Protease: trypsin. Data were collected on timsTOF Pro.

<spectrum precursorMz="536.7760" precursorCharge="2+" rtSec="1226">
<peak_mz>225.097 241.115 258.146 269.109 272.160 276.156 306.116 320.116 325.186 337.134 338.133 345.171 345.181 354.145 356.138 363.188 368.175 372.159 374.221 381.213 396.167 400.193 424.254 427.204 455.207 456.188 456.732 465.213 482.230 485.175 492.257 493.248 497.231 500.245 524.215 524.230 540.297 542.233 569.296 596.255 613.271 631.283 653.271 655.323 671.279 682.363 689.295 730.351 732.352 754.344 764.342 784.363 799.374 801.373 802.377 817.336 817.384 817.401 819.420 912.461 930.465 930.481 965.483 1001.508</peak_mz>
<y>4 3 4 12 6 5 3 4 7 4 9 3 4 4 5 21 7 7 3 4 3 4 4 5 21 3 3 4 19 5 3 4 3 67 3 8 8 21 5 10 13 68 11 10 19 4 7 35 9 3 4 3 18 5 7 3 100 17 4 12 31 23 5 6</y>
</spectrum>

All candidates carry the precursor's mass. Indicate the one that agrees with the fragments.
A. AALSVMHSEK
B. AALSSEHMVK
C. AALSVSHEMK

A, peptide AALSVMHSEK.

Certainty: 99%
Fragment ions:
225.097 → internal-HS
258.146 → y2-H2O
272.160 → internal-ALS
276.156 → y2
325.186 → b4-H2O
345.181 → y3-H2O
356.138 → internal-MHS
363.188 → y3
368.175 → internal-VMH
400.193 → y7-H2O 2+
424.254 → b5-H2O
455.207 → internal-SVMH
456.732 → y8-H2O 2+
482.230 → y4-H2O
492.257 → y9-H2O 2+
500.245 → y4
613.271 → y5-H2O
631.283 → y5
730.351 → y6
799.374 → y7-H2O
817.384 → y7
912.461 → y8-H2O
930.465 → y8
1001.508 → y9